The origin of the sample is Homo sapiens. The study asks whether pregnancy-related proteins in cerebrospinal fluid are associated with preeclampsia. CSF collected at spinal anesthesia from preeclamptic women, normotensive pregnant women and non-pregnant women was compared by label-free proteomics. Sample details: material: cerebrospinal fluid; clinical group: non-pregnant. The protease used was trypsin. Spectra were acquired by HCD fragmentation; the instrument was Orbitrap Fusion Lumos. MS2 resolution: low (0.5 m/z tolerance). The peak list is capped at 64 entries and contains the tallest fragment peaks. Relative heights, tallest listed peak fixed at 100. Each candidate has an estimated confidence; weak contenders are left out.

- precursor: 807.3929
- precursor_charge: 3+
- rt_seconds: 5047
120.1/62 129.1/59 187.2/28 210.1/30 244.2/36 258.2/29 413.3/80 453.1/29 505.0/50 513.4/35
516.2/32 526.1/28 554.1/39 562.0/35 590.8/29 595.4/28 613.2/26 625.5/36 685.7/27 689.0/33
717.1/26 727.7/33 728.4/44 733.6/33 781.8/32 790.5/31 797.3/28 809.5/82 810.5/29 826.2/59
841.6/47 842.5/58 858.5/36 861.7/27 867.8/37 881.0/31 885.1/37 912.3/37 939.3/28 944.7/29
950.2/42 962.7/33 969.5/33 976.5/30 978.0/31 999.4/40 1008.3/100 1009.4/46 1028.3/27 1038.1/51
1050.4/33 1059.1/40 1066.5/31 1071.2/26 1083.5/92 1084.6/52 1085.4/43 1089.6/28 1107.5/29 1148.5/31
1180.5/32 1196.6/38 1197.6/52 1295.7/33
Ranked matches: {"M[Oxidation]PCAEDYLSVVLNQLCVLHEK": 0.75, "MP[Oxidation]CAEDYLSVVLNQLCVLHEK": 0.25}
Observed mass: 2419.157 Da
Peak annotations (first sequence):
y3+	413.3
y5+	625.5
y6+	728.4
y8+	969.5
y9+	1083.5
y10+	1196.6
y11+	1295.7
b4++	210.1
b8+	939.3
b11++	613.2
b14++	790.5
y1-H2O+	129.1
y2-H2O+	258.2
y18-H2O++	1028.3
b10-H2O+	1107.5
a1+	120.1
y9+ M+1	1084.6